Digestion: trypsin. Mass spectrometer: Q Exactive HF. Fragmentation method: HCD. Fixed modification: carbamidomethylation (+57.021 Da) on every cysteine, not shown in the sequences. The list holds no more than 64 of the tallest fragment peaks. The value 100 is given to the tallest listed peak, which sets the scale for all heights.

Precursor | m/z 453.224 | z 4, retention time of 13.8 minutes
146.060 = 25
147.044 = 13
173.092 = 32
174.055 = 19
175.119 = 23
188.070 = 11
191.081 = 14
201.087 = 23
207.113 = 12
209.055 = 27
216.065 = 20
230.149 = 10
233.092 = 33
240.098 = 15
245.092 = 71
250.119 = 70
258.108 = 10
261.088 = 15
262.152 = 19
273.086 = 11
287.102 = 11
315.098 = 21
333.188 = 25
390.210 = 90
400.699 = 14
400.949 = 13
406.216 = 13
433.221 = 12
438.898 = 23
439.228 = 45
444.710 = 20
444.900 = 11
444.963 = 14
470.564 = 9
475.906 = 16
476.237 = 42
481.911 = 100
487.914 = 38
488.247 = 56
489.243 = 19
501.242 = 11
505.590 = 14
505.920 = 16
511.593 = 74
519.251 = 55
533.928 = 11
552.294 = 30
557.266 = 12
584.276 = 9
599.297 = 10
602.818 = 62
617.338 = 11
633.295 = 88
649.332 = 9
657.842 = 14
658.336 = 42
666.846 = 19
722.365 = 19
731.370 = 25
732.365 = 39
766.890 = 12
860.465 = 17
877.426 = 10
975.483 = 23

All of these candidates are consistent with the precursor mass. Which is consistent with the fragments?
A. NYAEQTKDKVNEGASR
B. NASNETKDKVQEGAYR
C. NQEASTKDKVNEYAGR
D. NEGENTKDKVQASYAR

Which one? A, NYAEQTKDKVNEGASR. Count the b and y ions that match: 18 for A, 1 for B, 1 for C and 1 for D.

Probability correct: 0.99
Labelled peaks:
173.092  internal AE-CO
175.119  y1
201.087  internal AE
230.149  internal TK
240.098  internal EQ-H2O
250.119  a2
258.108  internal EQ
261.088  b2-NH3
262.152  y2
333.188  y3
390.210  y4
444.900  y12³⁺
487.914  y13³⁺
488.247  y9²⁺
501.242  y5-H2O
511.593  y14³⁺
519.251  y5
552.294  y10²⁺
602.818  y11²⁺
633.295  y6
657.842  y12-H2O²⁺
658.336  y12-NH3²⁺
666.846  y12²⁺
722.365  y13-H2O²⁺
731.370  y13²⁺
732.365  y7
766.890  y14²⁺
860.465  y8
975.483  y9